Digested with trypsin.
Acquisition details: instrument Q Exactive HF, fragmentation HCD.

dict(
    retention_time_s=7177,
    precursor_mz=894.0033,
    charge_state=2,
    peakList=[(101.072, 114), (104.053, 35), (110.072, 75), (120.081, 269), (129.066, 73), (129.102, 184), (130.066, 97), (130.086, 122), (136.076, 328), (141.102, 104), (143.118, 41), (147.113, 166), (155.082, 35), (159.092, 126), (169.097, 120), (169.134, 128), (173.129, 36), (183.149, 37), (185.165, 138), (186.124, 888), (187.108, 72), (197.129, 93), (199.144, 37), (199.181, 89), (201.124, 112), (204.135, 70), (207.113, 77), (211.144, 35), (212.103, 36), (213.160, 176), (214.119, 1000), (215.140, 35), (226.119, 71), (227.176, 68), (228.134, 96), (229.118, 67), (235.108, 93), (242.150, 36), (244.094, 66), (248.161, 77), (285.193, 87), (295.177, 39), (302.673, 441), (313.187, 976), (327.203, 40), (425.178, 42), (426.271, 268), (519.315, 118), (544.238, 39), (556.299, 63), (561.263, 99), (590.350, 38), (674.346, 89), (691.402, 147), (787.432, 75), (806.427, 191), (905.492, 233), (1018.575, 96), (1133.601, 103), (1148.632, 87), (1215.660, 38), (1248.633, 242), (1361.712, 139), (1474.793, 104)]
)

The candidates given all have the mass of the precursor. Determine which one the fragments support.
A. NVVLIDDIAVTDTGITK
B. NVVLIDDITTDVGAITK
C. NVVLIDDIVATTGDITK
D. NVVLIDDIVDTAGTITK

The answer is NVVLIDDIVDTAGTITK, option D. b and y ions matched: 13 for A, 12 for B, 13 for C and 16 for D.

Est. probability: 0.90
Interpreted peaks:
101.07  internal AG-CO
129.07  internal AG
129.10  y1-H2O
130.09  y1-NH3
147.11  y1
185.17  internal VL-CO
186.12  a2
197.13  internal TI-H2O
199.14  internal VV
199.18  internal LI-CO
201.12  internal ID-CO
213.16  internal VL
214.12  b2
215.14  internal TI
227.18  internal LI
229.12  internal ID
248.16  y2
285.19  a3
295.18  b3-H2O
313.19  b3
426.27  b4
519.32  y5
590.35  y6
691.40  y7
787.43  y15^2
806.43  y8
905.49  y9
1018.58  y10
1133.60  y11
1248.63  y12
1361.71  y13
1474.79  y14